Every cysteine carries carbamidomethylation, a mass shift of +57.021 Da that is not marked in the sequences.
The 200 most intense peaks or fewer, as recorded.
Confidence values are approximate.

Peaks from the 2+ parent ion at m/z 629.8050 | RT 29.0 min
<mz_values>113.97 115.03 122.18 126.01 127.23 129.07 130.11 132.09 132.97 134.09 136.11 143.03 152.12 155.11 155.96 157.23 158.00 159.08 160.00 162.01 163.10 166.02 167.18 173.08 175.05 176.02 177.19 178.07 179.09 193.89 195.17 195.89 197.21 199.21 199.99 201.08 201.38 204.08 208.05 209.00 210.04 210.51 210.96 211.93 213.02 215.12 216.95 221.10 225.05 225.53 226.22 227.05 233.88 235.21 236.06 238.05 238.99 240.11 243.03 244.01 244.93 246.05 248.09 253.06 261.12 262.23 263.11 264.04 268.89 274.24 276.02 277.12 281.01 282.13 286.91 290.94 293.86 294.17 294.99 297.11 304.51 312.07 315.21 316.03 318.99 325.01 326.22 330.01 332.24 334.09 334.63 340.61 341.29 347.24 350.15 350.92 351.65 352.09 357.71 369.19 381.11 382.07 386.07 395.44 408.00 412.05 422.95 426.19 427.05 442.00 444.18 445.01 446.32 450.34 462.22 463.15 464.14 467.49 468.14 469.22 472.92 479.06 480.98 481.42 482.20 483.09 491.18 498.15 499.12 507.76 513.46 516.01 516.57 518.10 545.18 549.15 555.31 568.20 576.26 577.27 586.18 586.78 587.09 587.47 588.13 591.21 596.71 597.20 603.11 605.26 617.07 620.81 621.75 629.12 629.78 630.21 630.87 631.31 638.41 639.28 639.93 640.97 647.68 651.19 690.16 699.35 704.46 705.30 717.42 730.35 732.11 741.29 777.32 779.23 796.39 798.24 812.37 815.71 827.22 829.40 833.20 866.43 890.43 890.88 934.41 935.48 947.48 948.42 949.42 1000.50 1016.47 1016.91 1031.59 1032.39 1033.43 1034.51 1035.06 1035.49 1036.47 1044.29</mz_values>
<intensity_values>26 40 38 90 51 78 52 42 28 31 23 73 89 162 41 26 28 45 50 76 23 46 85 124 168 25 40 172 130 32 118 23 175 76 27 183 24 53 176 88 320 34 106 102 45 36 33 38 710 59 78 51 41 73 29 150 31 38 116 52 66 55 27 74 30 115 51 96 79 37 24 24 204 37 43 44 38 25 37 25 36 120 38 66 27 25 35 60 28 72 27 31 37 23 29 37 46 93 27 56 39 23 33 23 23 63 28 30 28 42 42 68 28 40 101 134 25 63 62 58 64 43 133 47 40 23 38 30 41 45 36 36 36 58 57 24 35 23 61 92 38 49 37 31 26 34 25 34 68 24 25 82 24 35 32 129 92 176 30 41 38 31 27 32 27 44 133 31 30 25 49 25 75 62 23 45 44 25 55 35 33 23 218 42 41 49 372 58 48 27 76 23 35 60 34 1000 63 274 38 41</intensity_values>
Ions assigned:
* 175.05 = y1+
* 262.23 = y2+
* 462.22 = y4+
* 704.46 = y6+
* 890.43 = y8+
* 947.48 = y9+
* 1034.51 = y10+
* 225.05 = b2+
* 312.07 = b3+
* 369.19 = b4+
* 426.19 = b5+
* 197.21 = a2+
* 620.81 = prec-H2O++
* 705.30 = y6+ isotope
* 948.42 = y9+ isotope
Matches:
1. SHSGGELESLSR - 99%
Molecular formula: C50H83N17O21
Calculated monoisotopic mass: 1257.5949 Da
Precursor mass error: +0.4 ppm
Matched intensity: 25%
Bond coverage: 8 of 11
Stretches of unproven order: S1-H2, L7-E8, S9-L10

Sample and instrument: Cleavage enzyme: trypsin. Fragmentation was carried out by HCD. The fragment scans are low resolution (about ±0.5 m/z).